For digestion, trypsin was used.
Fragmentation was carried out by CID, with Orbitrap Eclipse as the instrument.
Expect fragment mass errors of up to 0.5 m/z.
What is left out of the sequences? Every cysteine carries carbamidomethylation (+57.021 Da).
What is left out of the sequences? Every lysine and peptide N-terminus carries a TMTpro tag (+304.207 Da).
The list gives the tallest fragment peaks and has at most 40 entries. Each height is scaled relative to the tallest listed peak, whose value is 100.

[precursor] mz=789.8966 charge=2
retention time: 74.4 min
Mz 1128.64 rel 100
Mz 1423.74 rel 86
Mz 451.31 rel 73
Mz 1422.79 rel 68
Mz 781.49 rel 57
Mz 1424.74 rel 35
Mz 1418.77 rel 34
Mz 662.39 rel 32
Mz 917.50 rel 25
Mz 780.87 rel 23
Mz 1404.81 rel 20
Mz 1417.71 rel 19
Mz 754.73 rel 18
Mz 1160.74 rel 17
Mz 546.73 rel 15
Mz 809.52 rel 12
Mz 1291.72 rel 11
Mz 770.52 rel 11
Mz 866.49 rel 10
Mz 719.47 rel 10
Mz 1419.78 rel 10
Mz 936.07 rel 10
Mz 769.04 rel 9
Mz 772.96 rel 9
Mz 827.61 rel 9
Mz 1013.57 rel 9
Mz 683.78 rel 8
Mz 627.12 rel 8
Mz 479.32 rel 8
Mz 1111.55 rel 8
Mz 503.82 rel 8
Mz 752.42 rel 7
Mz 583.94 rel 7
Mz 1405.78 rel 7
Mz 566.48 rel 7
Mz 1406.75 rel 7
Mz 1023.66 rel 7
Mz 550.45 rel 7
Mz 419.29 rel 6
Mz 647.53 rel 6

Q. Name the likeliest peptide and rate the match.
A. NNEFGFDYLR [high, 99%]

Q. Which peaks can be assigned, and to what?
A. 1128.64 b7+, 451.31 y3+, 662.39 b3+, 917.50 y7+, 780.87 parent-H2O++, 1404.81 b9+, 1160.74 y9+, 809.52 b4+, 1291.72 b8+, 770.52 y6+, 866.49 b5+, 1013.57 b6+, 1111.55 b7-NH3+, 752.42 y6-H2O+, 1405.78 b9+ 13C, 566.48 y4+, 419.29 b1+